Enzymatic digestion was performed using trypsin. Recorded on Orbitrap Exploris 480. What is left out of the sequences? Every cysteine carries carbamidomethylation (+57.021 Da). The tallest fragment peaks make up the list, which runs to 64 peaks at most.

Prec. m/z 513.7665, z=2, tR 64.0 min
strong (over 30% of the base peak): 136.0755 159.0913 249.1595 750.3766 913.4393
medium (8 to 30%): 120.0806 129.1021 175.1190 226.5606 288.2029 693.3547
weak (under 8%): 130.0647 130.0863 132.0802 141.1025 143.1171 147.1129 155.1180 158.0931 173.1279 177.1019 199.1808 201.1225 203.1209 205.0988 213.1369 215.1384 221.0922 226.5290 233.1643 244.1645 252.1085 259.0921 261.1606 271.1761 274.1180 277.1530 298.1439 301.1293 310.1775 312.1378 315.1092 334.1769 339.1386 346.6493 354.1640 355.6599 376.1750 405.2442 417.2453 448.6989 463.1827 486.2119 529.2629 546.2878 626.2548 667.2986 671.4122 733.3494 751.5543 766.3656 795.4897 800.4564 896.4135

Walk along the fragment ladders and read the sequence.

Given a precursor m/z of 513.7665 and a charge of 2+, the neutral mass equals 1025.518 Da.

y series | from C-terminus | start H2O + H+ (19.018):
y1 175.1190: +156.1012 = R
y2 288.2029: +113.0839 = L/I
y3 417.2453: +129.0424 = E
y4 546.2878: +129.0425 = E
y5 693.3547: +147.0669 = F
y6 750.3766: +57.0219 = G
y7 913.4393: +163.0627 = Y
From the last y ion up to MH+: 113.09 = L/I

The b series goes from the N-terminus, and its starting value is a proton (1.007):
b2 277.1530: +276.1457 = a gap that could be L/I + Y
b3 334.1769: +57.0239 = G

Answer: the peptide is IYGFEEIR, with calculated mass 1025.518 Da. The ladders do not distinguish L from I.

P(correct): 99%
Ion assignments:
ion	m/z
imm. F	120.0806
imm. Y	136.0755
y1-17	158.0931
y1	175.1190
int GF-28	177.1019
int GF	205.0988
int YG	221.0922
a2	249.1595
int EE	259.0921
y2-17	271.1761
b2	277.1530
y2	288.2029
b3	334.1769
y3	417.2453
int GFEE	463.1827
y4-17	529.2629
y4	546.2878
y5	693.3547
y6-17	733.3494
y6	750.3766
y7-17	896.4135
y7	913.4393